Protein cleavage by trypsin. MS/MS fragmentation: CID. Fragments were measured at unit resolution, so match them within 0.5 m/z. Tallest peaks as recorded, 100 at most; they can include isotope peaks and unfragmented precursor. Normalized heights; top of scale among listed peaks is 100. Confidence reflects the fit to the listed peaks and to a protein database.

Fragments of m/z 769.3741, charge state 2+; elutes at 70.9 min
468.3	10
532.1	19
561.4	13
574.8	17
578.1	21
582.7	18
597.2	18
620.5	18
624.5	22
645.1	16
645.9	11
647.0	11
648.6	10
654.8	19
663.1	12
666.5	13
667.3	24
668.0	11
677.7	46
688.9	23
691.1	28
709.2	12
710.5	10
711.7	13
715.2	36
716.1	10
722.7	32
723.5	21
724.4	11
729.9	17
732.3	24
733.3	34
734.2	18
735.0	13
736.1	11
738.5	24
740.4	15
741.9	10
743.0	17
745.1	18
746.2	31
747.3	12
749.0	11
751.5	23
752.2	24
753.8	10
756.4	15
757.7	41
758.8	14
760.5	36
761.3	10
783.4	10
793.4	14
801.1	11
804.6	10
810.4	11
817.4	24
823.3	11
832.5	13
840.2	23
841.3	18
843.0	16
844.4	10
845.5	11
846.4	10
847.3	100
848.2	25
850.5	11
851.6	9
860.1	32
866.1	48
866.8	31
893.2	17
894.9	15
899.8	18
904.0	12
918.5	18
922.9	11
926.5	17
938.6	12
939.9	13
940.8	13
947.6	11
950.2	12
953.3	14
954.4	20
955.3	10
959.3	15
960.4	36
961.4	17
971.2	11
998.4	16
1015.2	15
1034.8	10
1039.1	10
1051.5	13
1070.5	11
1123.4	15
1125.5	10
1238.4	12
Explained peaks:
| m/z | ion |
|---|---|
| 532.1 | y4+ |
| 645.1 | y5+ |
| 847.3 | y7+ |
| 960.4 | y8+ |
| 1123.4 | y9+ |
| 1238.4 | y10+ |
| 578.1 | b5+ |
| 691.1 | b6+ |
| 893.2 | b8+ |
| 848.2 | y7+ isotope |
| 961.4 | y8+ isotope |
Possible sequences:
#1 IGEDYISDLDQ[+0.9840]LR (confidence 0.75)
#2 other (confidence 0.25)
Measured neutral mass: 1536.734 Da